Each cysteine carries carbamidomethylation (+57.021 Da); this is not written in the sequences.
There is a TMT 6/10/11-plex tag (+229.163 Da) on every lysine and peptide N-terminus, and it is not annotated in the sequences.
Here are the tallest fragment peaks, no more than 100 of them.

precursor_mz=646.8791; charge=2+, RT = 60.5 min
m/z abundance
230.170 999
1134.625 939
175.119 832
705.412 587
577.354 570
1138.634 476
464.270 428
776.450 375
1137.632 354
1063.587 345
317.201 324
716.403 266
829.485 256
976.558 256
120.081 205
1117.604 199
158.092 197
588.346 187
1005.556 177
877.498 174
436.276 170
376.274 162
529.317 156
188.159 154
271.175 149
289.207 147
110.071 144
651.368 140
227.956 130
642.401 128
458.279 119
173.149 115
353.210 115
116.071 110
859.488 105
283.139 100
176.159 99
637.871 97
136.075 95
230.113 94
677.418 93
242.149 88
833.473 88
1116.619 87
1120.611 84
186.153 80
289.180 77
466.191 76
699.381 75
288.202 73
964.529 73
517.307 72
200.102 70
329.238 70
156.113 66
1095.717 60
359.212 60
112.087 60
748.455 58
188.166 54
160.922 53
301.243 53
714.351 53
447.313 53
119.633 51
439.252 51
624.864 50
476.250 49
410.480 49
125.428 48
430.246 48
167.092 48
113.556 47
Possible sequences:
* SFIQATQLR (0.99)
Molecular formula: C55[13C]4H98N15[15N]O16
Theoretical neutral mass: 1291.7451 Da
Error: -1.1 ppm
Bond coverage: 8 of 8
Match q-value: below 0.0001
What each peak is: immonium R-NH3 (112.087); immonium F (120.081); y1-NH3 (158.092); y1 (175.119); internal QA (200.102); internal TQ (230.113); cleaved tag (230.170); internal IQ (242.149); y2-NH3 (271.175); y2 (288.202); a1 (289.207); b1 (317.201); a2 (436.276); b2 (464.270); y4 (517.307); b3 (577.354); y5 (588.346); parent-H2O++ (637.871); a4 (677.418); y6-NH3 (699.381); b4 (705.412); y6 (716.403); a5 (748.455); b5 (776.450); y7 (829.485); b6-H2O (859.488); b6 (877.498); y8 (976.558); b7 (1005.556)

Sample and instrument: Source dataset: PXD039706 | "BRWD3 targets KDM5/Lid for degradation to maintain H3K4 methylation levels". The sample material stems from Drosophila melanogaster. Recorded for this sample: material: embryos; time: 18-24 h after egg laying; extract: anti-HA immunoprecipitation; mixed conditions: BRWD3-HA IP and Oregon-R control IP, 3 replicates each. The digest was prepared with trypsin. Instrument and fragmentation method: Orbitrap Fusion, HCD.